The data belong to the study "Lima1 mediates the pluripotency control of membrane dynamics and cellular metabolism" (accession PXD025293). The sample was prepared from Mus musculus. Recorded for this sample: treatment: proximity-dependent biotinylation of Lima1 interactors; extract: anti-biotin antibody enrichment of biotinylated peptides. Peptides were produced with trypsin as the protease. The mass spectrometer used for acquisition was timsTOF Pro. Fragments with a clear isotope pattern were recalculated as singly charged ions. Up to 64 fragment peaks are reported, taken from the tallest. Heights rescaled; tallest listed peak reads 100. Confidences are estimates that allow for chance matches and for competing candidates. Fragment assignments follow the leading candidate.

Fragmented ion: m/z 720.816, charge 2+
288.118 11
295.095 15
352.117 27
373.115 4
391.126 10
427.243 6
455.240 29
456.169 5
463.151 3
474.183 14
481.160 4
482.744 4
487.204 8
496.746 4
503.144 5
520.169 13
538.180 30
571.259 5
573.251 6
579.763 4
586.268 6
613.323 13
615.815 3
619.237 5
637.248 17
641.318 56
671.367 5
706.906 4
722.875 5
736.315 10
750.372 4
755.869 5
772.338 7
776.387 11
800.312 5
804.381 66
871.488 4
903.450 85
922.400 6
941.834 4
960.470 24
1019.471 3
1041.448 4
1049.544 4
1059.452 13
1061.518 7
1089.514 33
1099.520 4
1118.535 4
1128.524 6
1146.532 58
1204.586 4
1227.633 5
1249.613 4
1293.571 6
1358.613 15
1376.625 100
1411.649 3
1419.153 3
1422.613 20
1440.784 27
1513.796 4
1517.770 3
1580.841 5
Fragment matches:
295.095: y2
352.117: y3
481.160: y4
538.180: y5
637.248: y6
800.312: y7
455.240: b4
641.318: b5
804.381: b6
903.450: b7
960.470: b8
1089.514: b9
1146.532: b10
1293.571: b11
288.118: y3-CH4SO
463.151: y4-H2O
474.183: y5-CH4SO
520.169: y5-H2O
573.251: y6-CH4SO
619.237: y6-H2O
736.315: y7-CH4SO
1059.452: y9-CH4SO
1128.524: b10-H2O
427.243: a4
613.323: a5
776.387: a6
1061.518: a9
1118.535: a10
391.126: int. GEGM[Oxidation]
487.204: int. HWY
Best match: AFVHWYVGEGM[Oxidation]E, confident
PTMs: oxidation on M11 | Calculated mass: 1439.6180 Da | Explained intensity: 67% | Bonds covered: 8 of 11 | Precursor neutral mass: 1439.617 Da | Cleavage: one end was not made by the enzyme | Order not fixed by the main ion series: A1-H4